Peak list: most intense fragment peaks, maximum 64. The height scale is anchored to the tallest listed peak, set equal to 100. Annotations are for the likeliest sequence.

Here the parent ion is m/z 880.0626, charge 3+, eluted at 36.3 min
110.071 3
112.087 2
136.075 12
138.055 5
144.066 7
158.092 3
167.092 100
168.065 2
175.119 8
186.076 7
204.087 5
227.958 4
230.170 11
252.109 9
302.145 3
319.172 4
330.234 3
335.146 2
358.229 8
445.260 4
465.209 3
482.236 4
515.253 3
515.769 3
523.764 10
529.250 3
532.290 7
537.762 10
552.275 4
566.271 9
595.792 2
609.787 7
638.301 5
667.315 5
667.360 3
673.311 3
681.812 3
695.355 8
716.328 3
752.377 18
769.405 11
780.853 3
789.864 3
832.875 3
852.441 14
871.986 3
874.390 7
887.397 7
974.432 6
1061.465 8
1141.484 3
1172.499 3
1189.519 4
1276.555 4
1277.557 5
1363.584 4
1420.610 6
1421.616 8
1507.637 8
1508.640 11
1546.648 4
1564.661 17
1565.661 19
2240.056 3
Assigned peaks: 110.071 imm. H; 112.087 imm. R-NH3; 136.075 imm. Y; 158.092 y1-NH3; 175.119 y1; 230.170 intact tag; 252.109 internal-H[Carbamidomethyl]G; 302.145 y3-NH3; 319.172 y3; 330.234 a1; 358.229 b1; 445.260 b2; 465.209 y4-NH3; 482.236 y4; 529.250 b7-NH3(2+); 532.290 b3; 537.762 b7(2+); 566.271 b8(2+); 609.787 b9(2+); 638.301 b10(2+); 667.315 y6; 667.360 a4; 681.812 b11(2+); 695.355 b4; 716.328 b12-H2O(2+); 752.377 b5; 780.853 b13-NH3(2+); 832.875 b14(2+); 874.390 precursor-NH3(3+); 887.397 y8; 974.432 y9; 1061.465 y10; 1172.499 y11-NH3; 1189.519 y11; 1276.555 y12; 1277.557 y12 iso1; 1363.584 y13; 1420.610 y14; 1421.616 y14 iso1; 1507.637 y15; 1508.640 y15 iso1; 1546.648 y16-H2O; 1564.661 y16; 1565.661 y16 iso1
Peptide candidates: {"[TMT6plex]-QSSYGQH[Carbamidomethyl]GSGSSQSSGYGQYGSR": "likely"}

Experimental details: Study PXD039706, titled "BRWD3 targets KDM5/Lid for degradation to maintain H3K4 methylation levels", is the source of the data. Derived from Drosophila melanogaster. The study asks how the Cul4-DDB1 substrate receptor BRWD3 controls H3K4 methylation in Drosophila. Anti-HA immunoprecipitates from embryos expressing BRWD3-HA and from Oregon-R control embryos (three biological replicates each) were TMT-labelled, pooled and analysed together to find BRWD3 interactors. Conditions of this sample: material: embryos; time: 18-24 h after egg laying; extract: anti-HA immunoprecipitation; mixed conditions: BRWD3-HA IP and Oregon-R control IP, 3 replicates each. Protease: trypsin. Tandem mass spectra were obtained on Orbitrap Fusion by means of HCD fragmentation.